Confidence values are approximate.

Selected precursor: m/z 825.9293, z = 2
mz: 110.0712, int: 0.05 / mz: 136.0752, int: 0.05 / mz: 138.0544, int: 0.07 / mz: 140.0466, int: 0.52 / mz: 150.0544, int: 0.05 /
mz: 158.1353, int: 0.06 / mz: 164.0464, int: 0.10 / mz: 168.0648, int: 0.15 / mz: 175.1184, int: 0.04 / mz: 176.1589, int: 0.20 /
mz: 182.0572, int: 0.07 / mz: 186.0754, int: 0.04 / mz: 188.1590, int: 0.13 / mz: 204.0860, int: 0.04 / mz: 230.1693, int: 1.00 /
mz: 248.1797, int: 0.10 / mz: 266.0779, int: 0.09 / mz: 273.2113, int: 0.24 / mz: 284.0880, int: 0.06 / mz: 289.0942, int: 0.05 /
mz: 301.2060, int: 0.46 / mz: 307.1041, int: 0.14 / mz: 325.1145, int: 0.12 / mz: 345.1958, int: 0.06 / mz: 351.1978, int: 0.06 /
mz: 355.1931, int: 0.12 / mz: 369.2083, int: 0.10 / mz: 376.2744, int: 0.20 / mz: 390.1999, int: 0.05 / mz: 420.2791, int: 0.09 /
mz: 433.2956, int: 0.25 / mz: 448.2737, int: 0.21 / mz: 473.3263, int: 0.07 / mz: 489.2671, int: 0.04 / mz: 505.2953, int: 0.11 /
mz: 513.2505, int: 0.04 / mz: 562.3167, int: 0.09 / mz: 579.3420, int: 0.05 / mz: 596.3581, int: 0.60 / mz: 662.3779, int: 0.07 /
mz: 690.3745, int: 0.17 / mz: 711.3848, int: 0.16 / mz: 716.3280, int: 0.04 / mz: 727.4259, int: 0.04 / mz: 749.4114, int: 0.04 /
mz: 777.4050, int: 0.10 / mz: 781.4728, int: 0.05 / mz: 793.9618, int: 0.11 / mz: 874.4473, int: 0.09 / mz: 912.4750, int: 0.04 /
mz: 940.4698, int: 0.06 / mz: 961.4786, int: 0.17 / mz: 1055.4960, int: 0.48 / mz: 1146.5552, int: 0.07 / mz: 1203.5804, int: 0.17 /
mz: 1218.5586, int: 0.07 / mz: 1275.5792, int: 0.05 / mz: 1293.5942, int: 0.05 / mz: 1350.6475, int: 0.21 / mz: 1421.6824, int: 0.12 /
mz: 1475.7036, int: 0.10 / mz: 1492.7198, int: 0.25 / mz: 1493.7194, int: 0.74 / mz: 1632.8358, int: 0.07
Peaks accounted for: 136.0752: immonium Y, 230.1693: cleaved tag, 273.2113: a1+, 301.2060: b1+, 376.2744: y1+, 420.2791: a2+, 433.2956: y2+, 448.2737: b2+, 505.2953: b3+, 562.3167: b4+, 596.3581: y3+, 662.3779: a5+, 690.3745: b5+, 711.3848: y4+, 749.4114: a6+, 777.4050: b6+, 874.4473: y5+, 912.4750: a7+, 940.4698: b7+, 961.4786: y6+, 1055.4960: b8+, 1146.5552: y8+, 1203.5804: y9+, 1218.5586: b9+, 1275.5792: b10+, 1350.6475: y10+
Best match: (+229.16)-AFGGQSYDYGK(+229.16) - secure
PTMs: a TMT 6/10/11-plex tag on the N-terminus and a TMT 6/10/11-plex tag on K11
Chemical formula: C70[13C]8H113N15[15N]2O22
Explained intensity: 55%
Backbone bonds with an ion: 10 of 10
From protein: succinate dehydrogenase (NEMVEDRAFT_v1g113343, A7SCJ3)
Precursor neutral mass: 1649.844 Da
Order taken from the database: none

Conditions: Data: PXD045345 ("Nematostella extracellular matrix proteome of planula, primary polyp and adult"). Origin (species): Nematostella vectensis. Protein cleavage by trypsin. These spectra were measured on Q Exactive.